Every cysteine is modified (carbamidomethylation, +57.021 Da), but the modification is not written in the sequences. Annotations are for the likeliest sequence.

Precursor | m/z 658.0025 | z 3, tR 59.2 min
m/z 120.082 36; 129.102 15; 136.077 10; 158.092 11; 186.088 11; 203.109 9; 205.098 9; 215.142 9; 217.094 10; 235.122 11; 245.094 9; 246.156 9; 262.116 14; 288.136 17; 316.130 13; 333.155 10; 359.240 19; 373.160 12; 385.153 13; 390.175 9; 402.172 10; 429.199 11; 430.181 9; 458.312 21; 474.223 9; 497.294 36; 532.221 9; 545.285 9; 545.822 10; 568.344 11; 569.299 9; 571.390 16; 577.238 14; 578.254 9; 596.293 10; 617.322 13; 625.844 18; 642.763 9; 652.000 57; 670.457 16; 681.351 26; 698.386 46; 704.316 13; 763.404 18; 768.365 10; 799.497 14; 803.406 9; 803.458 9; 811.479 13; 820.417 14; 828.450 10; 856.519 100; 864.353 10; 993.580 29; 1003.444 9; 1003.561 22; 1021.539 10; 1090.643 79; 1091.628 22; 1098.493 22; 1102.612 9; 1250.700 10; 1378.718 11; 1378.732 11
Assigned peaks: y3 +AIR 359.24, y4 +V 458.31, y5 +L 571.39, y6 +V 670.46, y7 +E 799.50, y8 +G 856.52, y9 +H 993.58, y9(2+) 497.29, y10 +P 1090.64, y10(2+) 545.82, y11(2+) +C 625.84, y12 +Q 1378.73, y13(2+) +F 763.40, y14(2+) +N 820.42, b2 +QG 186.09, b3 +F 333.16, y11-NH3(2+) 617.32, y12-NH3(2+) 681.35, b3-NH3 316.13, b5-NH3 577.24, b6-H2O 704.32, b7-H2O 864.35, b10-H2O(2+) 578.25, b11-H2O(2+) 642.76, a2 158.09, parent-H2O(3+) 652.00, internal GF 205.10, internal NFQ 390.18, immonium F 120.08
Likeliest peptide: QGFNFQCPHGEVLVAIR
ID confidence: 0.99
Modified residues: only the fixed ones; Molecular formula: C88H134N26O24S; Calculated monoisotopic mass: 1970.9785 Da; Cleavages seen: 13 of 16; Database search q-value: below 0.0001; Precursor neutral mass: 1970.986 Da

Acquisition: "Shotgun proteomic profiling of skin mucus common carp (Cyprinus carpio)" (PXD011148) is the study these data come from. In terms of species, the sample is from Cyprinus carpio. The study examines how common carp skin mucus proteins change after exposure to the ciliate parasite Ichthyophthirius multifiliis. Fish were exposed by cohabitation with naturally infected gourami, and their skin mucus was sampled at 1 and 9 days post-exposure, alongside non-exposed controls (3 fish per group). Sample conditions: material: skin mucus; treatment: non-exposed control; group: non-exposed control. Proteolytic enzyme: trypsin. The experiment used TripleTOF 5600 as its mass spectrometer.